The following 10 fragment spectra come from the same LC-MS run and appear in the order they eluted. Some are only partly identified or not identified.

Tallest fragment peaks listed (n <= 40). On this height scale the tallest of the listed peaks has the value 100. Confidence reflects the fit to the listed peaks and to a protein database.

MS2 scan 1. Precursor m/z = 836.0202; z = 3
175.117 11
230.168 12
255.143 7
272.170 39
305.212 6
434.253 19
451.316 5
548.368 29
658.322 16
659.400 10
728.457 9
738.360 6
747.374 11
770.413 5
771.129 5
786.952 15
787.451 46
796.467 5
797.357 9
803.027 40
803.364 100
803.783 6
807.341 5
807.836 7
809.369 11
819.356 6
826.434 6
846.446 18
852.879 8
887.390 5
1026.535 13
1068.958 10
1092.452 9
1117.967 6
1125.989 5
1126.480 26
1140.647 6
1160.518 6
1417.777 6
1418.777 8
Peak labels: y1 +R (175.117), y2 +P (272.170), b9++ (658.322), y2-NH3 (255.143), y7-H3PO4 (819.356), y10-H3PO4 (1092.452), y14-H3PO4++ (807.341), p-H3PO4+++ (803.027), tag ion (305.212), p-H3PO4+++ isotope (803.364), y14-H3PO4++ isotope (807.836)
Shortlist:
  [TMTpro]-LSSSDRYSDASDDS[Phospho]FSEPR picked at isotope +1 55%
  [TMTpro]-LSSSDRYSDASDDSFS[Phospho]EPR picked at isotope +1 25%
  [TMTpro]-LSSSDRYSDAS[Phospho]DDSFSEPR picked at isotope +1 5%
Measured neutral mass: 2505.039 Da (M+1 peak)

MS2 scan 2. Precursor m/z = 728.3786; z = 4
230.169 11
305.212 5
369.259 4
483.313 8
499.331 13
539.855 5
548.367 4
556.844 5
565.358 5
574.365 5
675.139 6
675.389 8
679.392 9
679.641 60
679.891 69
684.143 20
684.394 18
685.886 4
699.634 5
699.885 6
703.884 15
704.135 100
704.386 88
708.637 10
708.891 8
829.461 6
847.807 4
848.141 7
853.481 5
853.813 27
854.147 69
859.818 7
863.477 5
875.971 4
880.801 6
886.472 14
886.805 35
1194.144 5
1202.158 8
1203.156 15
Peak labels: y2 +NK[TMTpro] (565.358), y3++ +K[TMTpro] (499.331), y4++ +D (556.844), b3++ +[TMTpro]-DIK[TMTpro] (483.313), y6-H2O++ (685.886), tag ion (305.212)
Shortlist:
  [TMTpro]-DIK[TMTpro]EMS[Phospho]EEM[Oxidation]DK[TMTpro]NK[TMTpro] picked at isotope +1 20%
  [TMTpro]-DIK[TMTpro]EM[Oxidation]S[Phospho]EEMDK[TMTpro]NK[TMTpro] picked at isotope +1 15%
Measured neutral mass: 2909.485 Da (M+1 peak)

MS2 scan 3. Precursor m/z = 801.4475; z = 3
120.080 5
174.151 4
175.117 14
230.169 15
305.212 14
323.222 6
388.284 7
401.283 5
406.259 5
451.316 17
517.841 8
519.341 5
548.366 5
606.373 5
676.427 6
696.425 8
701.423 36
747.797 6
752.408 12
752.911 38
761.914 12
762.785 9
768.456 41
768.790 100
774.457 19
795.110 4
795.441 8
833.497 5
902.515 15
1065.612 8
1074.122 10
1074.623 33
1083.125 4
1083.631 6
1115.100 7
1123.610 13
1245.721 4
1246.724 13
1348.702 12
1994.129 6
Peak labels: y1 +R (175.117), y10++ (701.423), b1 +[TMTpro]-T (406.259), b2 +I (519.341), b3 +S (606.373), b5 +IN (833.497), b6-H3PO4 (902.515), p-H3PO4+++ (768.456), p-H2O+++ (795.110), p-NH3+++ (795.441), tag ion (305.212), p-H3PO4+++ isotope (768.790)
Shortlist:
  [TMTpro]-TISINS[Phospho]PK[TMTpro]AQTVQAVR picked at isotope +1 90%
Measured neutral mass: 2401.321 Da (M+1 peak)

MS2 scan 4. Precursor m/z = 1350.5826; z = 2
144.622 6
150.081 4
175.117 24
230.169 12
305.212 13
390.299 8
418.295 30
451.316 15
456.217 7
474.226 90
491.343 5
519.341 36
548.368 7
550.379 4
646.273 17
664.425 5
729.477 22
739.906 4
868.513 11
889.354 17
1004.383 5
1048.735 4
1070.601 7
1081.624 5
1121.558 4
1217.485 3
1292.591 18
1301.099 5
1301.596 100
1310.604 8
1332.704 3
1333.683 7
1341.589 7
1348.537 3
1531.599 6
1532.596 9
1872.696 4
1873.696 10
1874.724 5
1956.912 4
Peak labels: y1 +R (175.117), y4 +PSD (474.226), y6 +GD (646.273), y8 +QD (889.354), y9 +D (1004.383), y11 +NV (1217.485), y12 +M (1348.537), b1 +[TMTpro]-L (418.295), b2 +T (519.341), b4 +PL (729.477), b7 +PED (1070.601), y4-H2O (456.217), y14-H3PO4 (1531.599), a1 (390.299), a2 (491.343), p-H3PO4++ (1301.099), tag ion (305.212), p-H3PO4++ isotope (1301.596), y14-H3PO4 isotope (1532.596)
Shortlist:
  [TMTpro]-LTPLPEDNS[Phospho]MNVDQDGDPSDR picked at isotope +1 90%
  [TMTpro]-LTPLPEDN[Deamidated]S[Phospho]MNVDQDGDPSDR 10%
Measured neutral mass: 2699.151 Da (M+1 peak)

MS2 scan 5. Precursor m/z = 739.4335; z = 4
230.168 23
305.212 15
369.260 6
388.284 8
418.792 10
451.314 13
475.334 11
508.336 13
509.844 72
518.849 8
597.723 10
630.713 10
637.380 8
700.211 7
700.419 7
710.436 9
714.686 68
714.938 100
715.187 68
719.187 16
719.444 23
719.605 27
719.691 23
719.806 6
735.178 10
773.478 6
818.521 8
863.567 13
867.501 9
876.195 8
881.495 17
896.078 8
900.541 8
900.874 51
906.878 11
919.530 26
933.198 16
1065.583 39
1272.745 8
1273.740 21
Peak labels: y1 +K[TMTpro] (451.314), y2 +G (508.336), y3 +E (637.380), y5 +PF (881.495), y7 +PS (1065.583), y12++ (919.530), b1++ +[TMTpro]-K[TMTpro] (369.260), b2++ +V (418.792), b3++ +L (475.334), b4-H3PO4++ (509.844), b9-H3PO4++ (896.078), p-H3PO4++++ (714.686), internal PTAAK[TMTpro] (773.478), tag ion (305.212), p-H3PO4++++ isotope (714.938), p-H3PO4++++ 2nd isotope (715.187)
Shortlist:
  [TMTpro]-K[TMTpro]VLS[Phospho]PTAAK[TMTpro]PSPFEGK[TMTpro] picked at isotope +1 98%
Measured neutral mass: 2953.705 Da (M+1 peak)

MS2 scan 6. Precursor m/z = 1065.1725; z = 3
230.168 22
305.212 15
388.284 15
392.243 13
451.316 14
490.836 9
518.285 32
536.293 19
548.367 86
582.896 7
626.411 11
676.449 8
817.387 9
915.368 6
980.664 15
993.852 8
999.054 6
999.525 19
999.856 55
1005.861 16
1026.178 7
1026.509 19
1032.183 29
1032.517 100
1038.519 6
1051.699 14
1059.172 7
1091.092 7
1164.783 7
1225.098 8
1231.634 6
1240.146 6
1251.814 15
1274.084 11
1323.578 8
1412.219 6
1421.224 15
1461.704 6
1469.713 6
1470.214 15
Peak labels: y1 +K[TMTpro] (451.316), y2 +P (548.367), y3 +K[TMTpro] (980.664), y3++ (490.836), y4 +A (1051.699), y5 +L (1164.783), y5++ (582.896), y6 +S (1251.814), y6++ (626.411), y13++ (999.054), b1 +[TMTpro]-S (392.243), b3 +GS (536.293), b6 +PS[Phospho]D (915.368), b3-H2O (518.285), b6-H3PO4 (817.387), b19-H3PO4++ (1274.084), p-H3PO4+++ (1032.183), p-NH3+++ (1059.172), tag ion (305.212), p-H3PO4+++ isotope (1032.517)
Shortlist:
  [TMTpro]-SGSPS[Phospho]DNS[Phospho]GAEEMEVSLAK[TMTpro]PK[TMTpro] picked at isotope +1 50%
  [TMTpro]-SGS[Phospho]PSDNS[Phospho]GAEEMEVSLAK[TMTpro]PK[TMTpro] picked at isotope +1 45%
  [TMTpro]-SGSPS[Phospho]DN[Deamidated]S[Phospho]GAEEMEVSLAK[TMTpro]PK[TMTpro] 5%
Measured neutral mass: 3192.496 Da (M+1 peak)

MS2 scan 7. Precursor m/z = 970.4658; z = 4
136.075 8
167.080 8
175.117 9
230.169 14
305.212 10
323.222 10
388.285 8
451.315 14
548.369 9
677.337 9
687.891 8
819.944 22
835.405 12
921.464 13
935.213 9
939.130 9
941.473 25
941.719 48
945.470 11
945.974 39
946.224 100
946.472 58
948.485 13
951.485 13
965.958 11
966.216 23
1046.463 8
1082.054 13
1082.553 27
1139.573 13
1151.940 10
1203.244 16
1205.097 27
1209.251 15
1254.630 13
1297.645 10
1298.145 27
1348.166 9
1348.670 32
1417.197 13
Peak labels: y1 +R (175.117), y13++ (687.891), y15++ +TY (819.944), y20++ (1082.054), y24++ (1297.645), y25++ +T (1348.166), b7 (1046.463), b4-H3PO4 (677.337), b6-H3PO4 (835.405), b7-H3PO4 (948.485), p-NH3++++ (965.958), Y immonium (136.075), tag ion (305.212), p-NH3++++ isotope (966.216), y20++ isotope (1082.553), y24++ isotope (1298.145), y25++ isotope (1348.670)
Shortlist:
  [TMTpro]-TS[Phospho]SDSALHTSVMNPSPQDTYPGPTPPSILPSRR picked at isotope +1 25%
  [TMTpro]-TSS[Phospho]DSALHTSVMNPSPQDTYPGPTPPSILPSRR picked at isotope +1 20%
  [TMTpro]-T[Phospho]SSDSALHTSVMNPSPQDTYPGPTPPSILPSRR picked at isotope +1 20%
  [TMTpro]-TSSDS[Phospho]ALHTSVMNPSPQDTYPGPTPPSILPSRR picked at isotope +1 15%
Measured neutral mass: 3877.834 Da (M+1 peak)

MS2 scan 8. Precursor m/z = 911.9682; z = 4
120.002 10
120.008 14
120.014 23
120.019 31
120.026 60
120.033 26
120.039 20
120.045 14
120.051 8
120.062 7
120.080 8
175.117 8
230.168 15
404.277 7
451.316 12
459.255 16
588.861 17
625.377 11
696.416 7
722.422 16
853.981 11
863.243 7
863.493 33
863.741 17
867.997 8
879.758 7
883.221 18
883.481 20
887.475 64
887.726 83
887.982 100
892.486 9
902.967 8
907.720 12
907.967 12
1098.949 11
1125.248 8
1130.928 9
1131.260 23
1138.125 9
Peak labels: y1 +K[TMTpro] (451.316), y3 +SS (625.377), y4 +A (696.416), b5++ (459.255)
Shortlist:
  [TMTpro]-RLNNDLVGSTENLLK[TMTpro]EDS[Phospho]C[Carbamidomethyl]TASSK[TMTpro] picked at isotope +1 20%
  [TMTpro]-RLNNDLVGS[Phospho]TENLLK[TMTpro]EDSC[Carbamidomethyl]TASSK[TMTpro] picked at isotope +1 20%
  [TMTpro]-RLNNDLVGSTENLLK[TMTpro]EDSC[Carbamidomethyl]T[Phospho]ASSK[TMTpro] picked at isotope +1 10%
  [TMTpro]-RLNNDLVGST[Phospho]ENLLK[TMTpro]EDSC[Carbamidomethyl]TASSK[TMTpro] picked at isotope +1 10%
Measured neutral mass: 3643.844 Da (M+1 peak)

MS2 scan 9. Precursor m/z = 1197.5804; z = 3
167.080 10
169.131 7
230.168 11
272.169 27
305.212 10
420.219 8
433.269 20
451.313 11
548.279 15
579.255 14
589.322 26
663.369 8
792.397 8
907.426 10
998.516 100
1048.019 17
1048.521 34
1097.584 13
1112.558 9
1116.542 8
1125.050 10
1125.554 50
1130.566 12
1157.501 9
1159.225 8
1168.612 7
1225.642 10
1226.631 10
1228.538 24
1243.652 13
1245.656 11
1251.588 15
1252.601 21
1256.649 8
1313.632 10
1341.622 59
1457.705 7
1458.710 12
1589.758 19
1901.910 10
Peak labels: y2 +PR (272.169), y10 (998.516), y11 +V (1097.584), y12 +A (1168.612), y15 +DSS (1457.705), y21++ (1048.019), y23++ +PG (1125.050), b1 +[TMTpro]-Q (433.269), b8 (1157.501), b9 +A (1228.538), b10 +L (1341.622), y23-NH3++ (1116.542), b3-H3PO4 (589.322), b9-H3PO4 (1130.566), b10-H3PO4 (1243.652), a10 (1313.632), internal PGPPA (420.219), internal PGPPAQ (548.279), tag ion (305.212), y21++ isotope (1048.521), y23++ isotope (1125.554), y15 isotope (1458.710)
Shortlist:
  [TMTpro]-QSS[Phospho]PSTNAALPGPPAQLMDSSAVPGTALGTEPR picked at isotope +1 70%
  [TMTpro]-QS[Phospho]SPSTNAALPGPPAQLMDSSAVPGTALGTEPR picked at isotope +1 15%
Measured neutral mass: 3589.719 Da (M+1 peak)

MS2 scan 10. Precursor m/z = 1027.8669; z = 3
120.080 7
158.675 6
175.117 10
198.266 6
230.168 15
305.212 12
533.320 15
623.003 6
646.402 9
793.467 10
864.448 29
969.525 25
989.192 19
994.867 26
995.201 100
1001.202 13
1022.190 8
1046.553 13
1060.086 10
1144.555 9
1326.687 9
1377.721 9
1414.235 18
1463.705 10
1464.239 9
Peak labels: y1 +R (175.117), y8 (864.448), y18++ (1144.555), b2 +[TMTpro]-ID (533.320), b3 +I (646.402), b4 +F (793.467), y10-H3PO4 (1046.553), p-H3PO4+++ (994.867), F immonium (120.080), tag ion (305.212), p-H3PO4+++ isotope (995.201)
Shortlist:
  [TMTpro]-IDIFPAK[TMTpro]QENGDLS[Phospho]PFSGTSLR picked at isotope +1 70%
  [TMTpro]-IDIFPAK[TMTpro]QEN[Deamidated]GDLS[Phospho]PFSGTSLR 15%
Measured neutral mass: 3080.579 Da (M+1 peak)

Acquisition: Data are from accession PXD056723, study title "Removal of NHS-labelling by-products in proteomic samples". The study's record names Homo sapiens and Bos taurus. Experimental condition: strain: Expi293; material: cell line tryptic peptides; treatment: pooled quench conditions; extract: phosphopeptide enriched (Zr IMAC); pooled channels: Tris, hydroxylamine, methylamine quench. Enzymatic digestion was performed using trypsin. Mass spectrometer Orbitrap Ascend, fragmentation HCD.